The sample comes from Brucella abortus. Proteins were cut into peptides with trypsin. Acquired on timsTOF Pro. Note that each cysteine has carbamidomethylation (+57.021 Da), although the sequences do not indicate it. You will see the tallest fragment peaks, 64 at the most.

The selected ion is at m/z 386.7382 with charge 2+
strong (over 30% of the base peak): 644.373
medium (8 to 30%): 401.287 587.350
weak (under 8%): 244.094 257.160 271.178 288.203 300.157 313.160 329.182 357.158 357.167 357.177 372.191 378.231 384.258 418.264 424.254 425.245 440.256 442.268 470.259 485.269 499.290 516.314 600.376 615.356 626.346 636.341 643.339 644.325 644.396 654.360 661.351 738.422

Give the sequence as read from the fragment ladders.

The 2+ precursor ion, m/z 386.7382, has neutral mass 771.462 Da.

Take water plus a proton (19.018) as the start and read the y series from the C-terminus:
y2 288.203: +269.185 = maybe L/I + R; order not shown
y3 401.287: +113.084 = L/I
y4 516.314: +115.027 = D
y5 587.350: +71.036 = A
y6 644.373: +57.023 = G
The whole peptide (MH+) lies 128.10 above the last y ion, matching K

b series | from N-terminus | start H+ (1.007):
b? 257.160: +256.153 = maybe K + Q; order not shown
b? 372.191: +115.031 = D
b? 485.269: +113.078 = L/I
The gap from the last b ion to the whole peptide (MH+, less water) is 269.19, which corresponds to maybe L/I + R; order not shown

These singly charged ions give only part of the sequence: KGADL<269.185>. I and L are not distinguished.

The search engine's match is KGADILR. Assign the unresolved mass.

269.185: LR, 269.185 by calculation
The peptide's calculated mass is 771.460 Da.

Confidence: 95%
Assignments: 244.09 [int(GAD)] | 257.16 [b3] | 271.18 [y2-17] | 288.20 [y2] | 300.16 [int(ADI)] | 372.19 [b4] | 384.26 [y3-17] | 401.29 [y3] | 485.27 [b5] | 499.29 [y4-17] | 516.31 [y4] | 587.35 [y5] | 644.37 [y6]
Further peaks fit a co-eluting peptide: LNELGTK/2 at m/z 387.72, with 357.18 [b3] | 418.26 [y4] | 470.26 [b4] | 661.35 [y6]